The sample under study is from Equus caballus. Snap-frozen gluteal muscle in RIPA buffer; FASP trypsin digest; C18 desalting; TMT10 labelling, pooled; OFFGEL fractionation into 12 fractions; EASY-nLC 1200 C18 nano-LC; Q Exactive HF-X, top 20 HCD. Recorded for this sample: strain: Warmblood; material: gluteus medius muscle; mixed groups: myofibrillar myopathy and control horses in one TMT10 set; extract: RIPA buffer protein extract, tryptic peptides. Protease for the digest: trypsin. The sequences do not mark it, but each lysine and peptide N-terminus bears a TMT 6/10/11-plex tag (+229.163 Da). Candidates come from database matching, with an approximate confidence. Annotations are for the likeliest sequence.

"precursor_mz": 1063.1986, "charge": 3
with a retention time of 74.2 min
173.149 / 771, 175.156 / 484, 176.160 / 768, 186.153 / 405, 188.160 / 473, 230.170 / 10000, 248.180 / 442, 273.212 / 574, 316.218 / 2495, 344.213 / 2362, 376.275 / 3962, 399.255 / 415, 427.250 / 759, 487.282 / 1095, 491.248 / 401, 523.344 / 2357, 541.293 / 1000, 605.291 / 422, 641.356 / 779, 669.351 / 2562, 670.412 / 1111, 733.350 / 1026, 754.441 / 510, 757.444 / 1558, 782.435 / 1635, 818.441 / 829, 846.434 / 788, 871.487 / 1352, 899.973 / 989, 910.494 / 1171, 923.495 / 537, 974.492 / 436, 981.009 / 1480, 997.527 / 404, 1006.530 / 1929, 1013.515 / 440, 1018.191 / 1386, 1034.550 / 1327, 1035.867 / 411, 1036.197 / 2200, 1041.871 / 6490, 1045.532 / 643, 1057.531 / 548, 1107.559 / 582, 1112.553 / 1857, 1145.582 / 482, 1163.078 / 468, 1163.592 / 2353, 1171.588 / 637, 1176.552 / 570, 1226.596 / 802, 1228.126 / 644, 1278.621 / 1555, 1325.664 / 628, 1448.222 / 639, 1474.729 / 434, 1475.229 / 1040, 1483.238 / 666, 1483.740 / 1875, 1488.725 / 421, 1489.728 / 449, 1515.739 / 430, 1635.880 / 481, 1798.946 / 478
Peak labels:
- y1 +K, 376.275
- y2 +F, 523.344
- y3 +F, 670.412
- y4 +S, 757.444
- y5 +N, 871.487
- y6 +Y, 1034.550
- y7 +E, 1163.592
- y8 +D, 1278.621
- y9 +K, 1635.880
- y9²⁺, 818.441
- y10 +Y, 1798.946
- y10²⁺, 899.973
- y12²⁺ +NV, 1006.530
- y14²⁺ +SD, 1107.559
- y15²⁺ +Q, 1171.588
- y16²⁺ +I, 1228.126
- b1 +N, 344.213
- b2 +M(ox), 491.248
- b3 +N, 605.291
- b4 +Q, 733.350
- b5 +I, 846.434
- b6 +Q, 974.492
- b8 +SD, 1176.552
- y7-H2O, 1145.582
- y12-H2O²⁺, 997.527
- y15-NH3²⁺, 1163.078
- b2-CH4SO, 427.250
- b3-CH4SO, 541.293
- b4-CH4SO, 669.351
- b5-CH4SO, 782.435
- b6-CH4SO, 910.494
- b8-CH4SO, 1112.553
- b9-CH4SO, 1226.596
- b10-CH4SO, 1325.664
- b11-CH4SO, 1488.725
- a1, 316.218
- parent-CH4SO³⁺, 1041.871
- parent-NH3³⁺, 1057.531
- intact tag, 230.170
- b11-CH4SO 13C, 1489.728
Sequence: NM(ox)NQIQSDNVYKDEYNSFFK [0.99]
Modifications: oxidation on M2 | Molecular formula: C133[13C]12H218N31[15N]3O44S | Calculated monoisotopic mass: 3186.5901 Da | Share of listed intensity explained: 76% | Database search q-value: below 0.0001 | Organism: Equus caballus